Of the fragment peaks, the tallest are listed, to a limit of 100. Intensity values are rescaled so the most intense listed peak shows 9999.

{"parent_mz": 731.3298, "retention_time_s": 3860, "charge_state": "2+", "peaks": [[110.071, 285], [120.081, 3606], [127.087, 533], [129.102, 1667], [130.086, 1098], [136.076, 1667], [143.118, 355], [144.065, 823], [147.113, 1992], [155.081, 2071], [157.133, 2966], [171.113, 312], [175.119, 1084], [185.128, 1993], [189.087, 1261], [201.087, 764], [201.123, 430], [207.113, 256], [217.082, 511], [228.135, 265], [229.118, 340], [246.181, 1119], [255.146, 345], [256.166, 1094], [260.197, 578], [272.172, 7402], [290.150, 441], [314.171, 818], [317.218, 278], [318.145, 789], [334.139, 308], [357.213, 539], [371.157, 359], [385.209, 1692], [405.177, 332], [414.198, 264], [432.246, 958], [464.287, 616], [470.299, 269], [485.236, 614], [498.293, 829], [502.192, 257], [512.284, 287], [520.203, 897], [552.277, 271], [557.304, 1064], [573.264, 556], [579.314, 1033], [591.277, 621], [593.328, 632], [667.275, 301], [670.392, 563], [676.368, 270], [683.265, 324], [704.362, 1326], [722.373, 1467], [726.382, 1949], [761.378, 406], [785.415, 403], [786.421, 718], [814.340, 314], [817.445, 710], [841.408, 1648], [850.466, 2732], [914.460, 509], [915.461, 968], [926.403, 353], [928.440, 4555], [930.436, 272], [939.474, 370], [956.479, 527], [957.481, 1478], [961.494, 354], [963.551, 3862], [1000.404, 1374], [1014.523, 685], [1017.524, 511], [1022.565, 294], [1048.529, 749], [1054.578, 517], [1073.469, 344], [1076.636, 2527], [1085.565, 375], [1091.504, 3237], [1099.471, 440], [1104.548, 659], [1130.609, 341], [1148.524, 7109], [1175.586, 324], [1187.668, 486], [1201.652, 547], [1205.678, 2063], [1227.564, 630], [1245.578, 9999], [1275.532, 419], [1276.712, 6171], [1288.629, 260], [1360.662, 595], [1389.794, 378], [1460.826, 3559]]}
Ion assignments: y1 at 147.113, y2 at 246.181, y4 at 432.246, y5 at 579.314, y6 at 726.382, y7 at 841.408, y8 at 928.440, y9 at 1091.504, y10 at 1148.524, y11 at 1245.578, b2 at 217.082, b4 at 371.157, y1-H2O at 129.102, y1-NH3 at 130.086, y3-H2O at 357.213, y11-H2O at 1227.564, a2 at 189.087, internal-PGY at 318.145, internal-FGE at 334.139, internal-PGYS at 405.177, internal-PGYSD at 520.203, internal-PGYSDF at 667.275, immonium F at 120.081, immonium Y at 136.076
Likeliest peptide: DTPGYSDFFGEVK
Est. probability: 0.99
Modifications: none
Elemental formula: C67H92N14O23
Monoisotopic mass: 1460.6460 Da
Mass error: -0.6 ppm
Matched intensity: 39%
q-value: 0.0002
Observed mass: 1460.645 Da
Stretches of unproven order: D1-T2, G10-E11

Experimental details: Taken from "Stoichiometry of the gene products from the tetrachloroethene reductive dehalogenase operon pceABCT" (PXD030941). Protease used: trypsin. Instrument | Orbitrap Exploris 480.